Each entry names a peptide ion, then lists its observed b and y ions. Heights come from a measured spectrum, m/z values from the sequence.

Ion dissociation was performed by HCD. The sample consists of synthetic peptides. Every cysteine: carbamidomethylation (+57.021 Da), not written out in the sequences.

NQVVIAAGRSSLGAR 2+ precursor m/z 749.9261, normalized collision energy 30
175.119 61 y1
243.109 100 b2
303.178 9 y3
342.177 86 b3
441.246 51 b4
455.267 7 b9(2+)
473.265 19 y10(2+)
554.330 7 b5
579.341 6 y12(2+)
590.326 18 y6
628.875 9 y13(2+)
1157.675 8 y12
1324.733 22 b14

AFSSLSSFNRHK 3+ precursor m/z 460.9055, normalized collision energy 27
147.113 6 y1
219.113 14 b2
284.172 2 y2
306.145 2 b3
394.712 2 y6(2+)
438.228 7 y7(2+)
494.770 11 y8(2+)
538.286 16 y9(2+)
554.316 3 y4
581.802 100 y10(2+)
617.802 2 b11(2+)
655.336 12 y11(2+)
701.384 3 y5
788.416 6 y6
875.448 8 y7
988.532 2 y8

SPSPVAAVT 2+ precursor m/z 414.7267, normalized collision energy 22
120.066 90 y1
185.092 6 b2
219.134 12 y2
272.124 3 b3
369.177 2 b4
468.245 6 b5
539.282 15 b6
610.320 100 b7
644.361 1 y7
709.388 60 b8

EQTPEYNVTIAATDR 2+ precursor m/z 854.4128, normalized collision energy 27
258.108 20 b2
359.156 14 b3
391.194 8 y3
462.231 11 y4
533.268 25 y5
646.352 10 y6
675.338 67 y12(2+)
725.862 41 y13(2+)
747.400 38 y7
846.468 14 y8
960.511 27 y9
1123.574 27 y10
1252.617 5 y11
1349.670 100 y12
1450.717 26 y13

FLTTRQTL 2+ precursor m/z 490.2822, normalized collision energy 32
132.102 3 y1
261.160 10 b2
361.208 1 y3
362.207 1 b3
424.735 1 b7(2+)
517.309 3 y4
618.357 15 y5
619.356 5 b5
719.405 100 y6
747.415 2 b6
832.489 15 y7
848.462 1 b7

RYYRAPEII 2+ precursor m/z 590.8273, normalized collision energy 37
132.102 21 y1
245.186 18 y2
320.172 55 b2
355.690 6 b5(2+)
404.217 5 b6(2+)
468.738 100 b7(2+)
471.281 8 y4
483.235 20 b3
525.280 17 b8(2+)
639.336 8 b4
861.483 19 y7
1024.546 38 y8

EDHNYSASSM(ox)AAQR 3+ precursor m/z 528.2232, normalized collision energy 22
175.119 16 y1
296.647 31 y5(2+)
303.178 23 y2
340.163 61 y6(2+)
373.641 9 b6(2+)
374.215 68 y3
383.679 52 y7(2+)
409.159 13 b7(2+)
419.198 9 y8(2+)
445.252 100 y4
452.675 15 b8(2+)
496.179 14 b4
496.191 14 b9(2+)
569.709 15 b10(2+)
592.287 62 y5
605.227 19 b11(2+)
640.746 9 b12(2+)
659.242 13 b5
679.319 44 y6
746.274 18 b6
766.351 39 y7
817.311 42 b7
837.388 11 y8
904.343 29 b8
991.375 7 b9

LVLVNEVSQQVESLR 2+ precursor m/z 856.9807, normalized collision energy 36
175.119 20 y1
213.160 100 b2
288.203 4 y2
326.244 31 b3
375.235 19 y3
425.312 2 b4
504.278 15 y4
603.346 11 y5
668.398 2 b6
731.405 11 y6
859.463 10 y7
946.495 60 y8
1045.564 38 y9
1174.606 18 y10
1288.649 54 y11
1387.718 22 y12
1500.802 12 y13

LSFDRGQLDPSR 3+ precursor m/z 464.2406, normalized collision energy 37
175.119 22 y1
180.106 1 y3(2+)
201.123 5 b2
262.151 2 y2
359.204 100 y3
464.752 4 y8(2+)
474.231 2 y4
522.265 2 y9(2+)
587.315 3 y5
595.799 9 y10(2+)
639.315 17 y11(2+)
772.395 5 y7
804.400 3 b7

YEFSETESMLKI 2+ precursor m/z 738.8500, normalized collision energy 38
132.102 5 y1
260.197 52 y2
293.113 100 b2
373.281 15 y3
440.182 3 b3
504.321 8 y4
591.353 11 y5
720.396 6 y6
821.444 12 y7
950.486 6 y8
1037.518 15 y9
1184.587 11 y10